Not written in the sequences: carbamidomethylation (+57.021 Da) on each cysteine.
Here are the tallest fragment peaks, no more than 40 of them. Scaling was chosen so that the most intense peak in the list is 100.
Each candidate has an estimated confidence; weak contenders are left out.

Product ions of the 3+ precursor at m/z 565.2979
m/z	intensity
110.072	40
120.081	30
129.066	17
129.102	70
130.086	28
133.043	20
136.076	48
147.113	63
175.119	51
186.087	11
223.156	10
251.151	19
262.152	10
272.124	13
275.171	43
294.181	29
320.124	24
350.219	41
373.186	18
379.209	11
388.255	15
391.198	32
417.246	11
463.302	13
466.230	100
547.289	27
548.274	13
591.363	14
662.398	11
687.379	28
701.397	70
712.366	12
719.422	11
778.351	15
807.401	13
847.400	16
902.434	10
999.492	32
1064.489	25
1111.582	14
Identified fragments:
- y(1) +K, 147.113
- y(3) +GA, 275.171
- y(4) +I, 388.255
- y(7) +GNQ, 687.379
- b(3) +IVH, 350.219
- b(4) +L, 463.302
- b(5) +Q, 591.363
- b(6) +A, 662.398
- b(7) +G, 719.422
- y(1)-H2O, 129.102
- y(1)-NH3, 130.086
- internal-HLQ, 379.209
- imm H, 110.072
- imm C(cam), 133.043
Top hit: IVHLQAGQCGNQIGAK (50%) or IVHIQAGQCGNQIGAK (50%)
These differ only by I and L, which have the same mass.

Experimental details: The study's record names Spodoptera frugiperda and Trichoplusia ni. Recorded for this sample: strain: Sf21; material: cells; extract: tryptic peptides, high pH reversed-phase prefractionated; method: MaxQuant Andromeda peak list, HCD FTMS. Peptides were produced with trypsin as the protease. The peak lists were processed by MaxQuant, which moves fragments of known charge to their 1+ m/z.